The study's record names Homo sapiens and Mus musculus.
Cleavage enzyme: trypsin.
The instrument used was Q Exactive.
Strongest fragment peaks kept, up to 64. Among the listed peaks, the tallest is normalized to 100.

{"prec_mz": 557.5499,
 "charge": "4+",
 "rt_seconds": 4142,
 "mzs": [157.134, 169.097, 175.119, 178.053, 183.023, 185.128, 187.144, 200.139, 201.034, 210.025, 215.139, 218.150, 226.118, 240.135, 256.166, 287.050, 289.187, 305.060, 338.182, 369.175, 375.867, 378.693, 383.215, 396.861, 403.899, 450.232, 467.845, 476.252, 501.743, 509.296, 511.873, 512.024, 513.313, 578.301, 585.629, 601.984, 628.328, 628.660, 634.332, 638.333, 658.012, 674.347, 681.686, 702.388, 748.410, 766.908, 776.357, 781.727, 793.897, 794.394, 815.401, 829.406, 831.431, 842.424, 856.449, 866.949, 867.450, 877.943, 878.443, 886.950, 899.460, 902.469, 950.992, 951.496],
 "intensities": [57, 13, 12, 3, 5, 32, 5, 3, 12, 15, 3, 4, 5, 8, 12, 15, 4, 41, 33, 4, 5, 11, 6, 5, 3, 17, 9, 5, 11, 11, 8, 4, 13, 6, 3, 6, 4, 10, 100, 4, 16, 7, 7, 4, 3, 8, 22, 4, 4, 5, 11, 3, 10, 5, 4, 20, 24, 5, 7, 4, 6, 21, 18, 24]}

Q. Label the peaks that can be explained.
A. 218.150 [y2 +AK] | 289.187 [y3 +A] | 509.296 [y9++] | 702.388 [y12++ +KEE] | 766.908 [y13++ +E] | 831.431 [y14++ +E] | 866.949 [y15++ +A] | 578.301 [y15+++] | 902.469 [y16++ +A] | 601.984 [y16+++] | 950.992 [y17++ +P] | 634.332 [y17+++] | 658.012 [y18+++ +A] | 681.686 [y19+++ +A] | 185.128 [b2 +AL] | 256.166 [b3 +A] | 200.139 [y2-H2O] | 157.134 [a2] | 169.097 [AP internal] | 240.135 [AAP internal] | 369.175 [PAAE internal] | 867.450 [y15++ iso1] | 951.496 [y17++ iso1]

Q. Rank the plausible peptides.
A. ALAAPAAEEKEEAREKMLAAK, secure, 99%